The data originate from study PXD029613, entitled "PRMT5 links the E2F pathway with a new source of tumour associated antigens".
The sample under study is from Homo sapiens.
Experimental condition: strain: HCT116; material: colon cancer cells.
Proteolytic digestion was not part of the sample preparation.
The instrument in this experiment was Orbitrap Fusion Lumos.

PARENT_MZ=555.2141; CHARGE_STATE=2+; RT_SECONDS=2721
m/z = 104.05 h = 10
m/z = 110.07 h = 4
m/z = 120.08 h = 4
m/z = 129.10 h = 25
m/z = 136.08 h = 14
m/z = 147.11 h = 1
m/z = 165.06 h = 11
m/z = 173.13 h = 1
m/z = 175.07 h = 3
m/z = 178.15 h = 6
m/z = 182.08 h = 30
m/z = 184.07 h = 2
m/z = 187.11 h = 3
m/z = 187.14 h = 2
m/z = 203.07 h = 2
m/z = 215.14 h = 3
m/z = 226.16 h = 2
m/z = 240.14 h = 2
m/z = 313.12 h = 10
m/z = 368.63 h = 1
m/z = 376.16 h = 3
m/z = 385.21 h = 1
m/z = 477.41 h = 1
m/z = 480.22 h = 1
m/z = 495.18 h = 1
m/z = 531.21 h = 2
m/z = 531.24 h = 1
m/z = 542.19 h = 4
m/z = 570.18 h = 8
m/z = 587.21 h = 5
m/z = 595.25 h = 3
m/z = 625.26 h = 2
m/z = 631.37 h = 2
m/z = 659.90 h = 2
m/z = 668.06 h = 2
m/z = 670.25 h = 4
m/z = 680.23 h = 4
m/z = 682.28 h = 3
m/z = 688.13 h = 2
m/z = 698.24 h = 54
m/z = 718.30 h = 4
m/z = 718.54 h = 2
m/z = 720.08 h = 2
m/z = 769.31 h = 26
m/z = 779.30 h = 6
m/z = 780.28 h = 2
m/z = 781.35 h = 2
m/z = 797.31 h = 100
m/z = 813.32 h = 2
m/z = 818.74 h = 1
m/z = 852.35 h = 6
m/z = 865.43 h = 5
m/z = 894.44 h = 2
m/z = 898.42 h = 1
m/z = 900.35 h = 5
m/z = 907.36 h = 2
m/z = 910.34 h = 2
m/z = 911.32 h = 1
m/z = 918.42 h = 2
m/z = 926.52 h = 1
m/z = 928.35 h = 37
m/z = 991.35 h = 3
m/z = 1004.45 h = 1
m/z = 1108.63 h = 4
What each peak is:
m/z 104.05: imm(M)
m/z 110.07: imm(H)
m/z 136.08: imm(Y)
m/z 175.07: a2
m/z 182.08: y1
m/z 203.07: b2
m/z 313.12: y2
m/z 480.22: DHQV internal
m/z 542.19: a5
m/z 570.18: b5
m/z 670.25: a6
m/z 680.23: b6-H2O
m/z 698.24: b6
m/z 769.31: a7
m/z 779.30: b7-H2O
m/z 780.28: b7-NH3
m/z 797.31: b7
m/z 900.35: a8
m/z 907.36: y7
m/z 910.34: b8-H2O
m/z 911.32: b8-NH3
m/z 928.35: b8
Peptide: DSDDHQVMY
Estimated probability: 0.99
Chemical formula: C45H64N12O19S
Error: +0.5 ppm
Matched intensity: 72%
Bond coverage: 5 of 8
Taxon: Homo sapiens